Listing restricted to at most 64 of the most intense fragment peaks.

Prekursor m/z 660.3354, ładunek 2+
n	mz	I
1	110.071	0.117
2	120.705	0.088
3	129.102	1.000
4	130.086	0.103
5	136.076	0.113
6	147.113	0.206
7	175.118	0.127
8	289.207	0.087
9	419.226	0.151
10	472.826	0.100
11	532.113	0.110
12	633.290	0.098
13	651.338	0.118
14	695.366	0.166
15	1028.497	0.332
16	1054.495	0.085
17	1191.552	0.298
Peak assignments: 147.113 [y(1) +K], 419.226 [y(4) +GNT], 695.366 [y(6) +YL], 1028.497 [y(9) +DAF], 1191.552 [y(10) +Y], 129.102 [y(1)-H2O], 130.086 [y(1)-NH3], 1054.495 [b(9)-H2O], 651.338 [precursor-H2O²⁺], 136.076 [imm(Y)]
Candidate: KYDAFYLGNTK
Est. probability: 0.99
Chemical formula: C62H90N14O18; Error: +0.4 ppm; Matched intensity: 78%; Backbone bonds with an ion: 5 of 10; From protein: Exported N-acetylmuramic acid deacetylase (BATR1942_01595, A0ABN3Z9E0); Protein's organism: Bacillus atrophaeus; Observed mass: 1318.656 Da; Residues the ladder does not order: D3-F5, Y6-L7, G8-T10

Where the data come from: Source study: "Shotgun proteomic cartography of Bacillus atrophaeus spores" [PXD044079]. organism=Bacillus atrophaeus ATCC 9372. Conditions of this sample: strain: ATCC 9372; material: spores; extract: SDS-PAGE single band, trypsin digest. The protease used was trypsin. Measured on Q Exactive HF.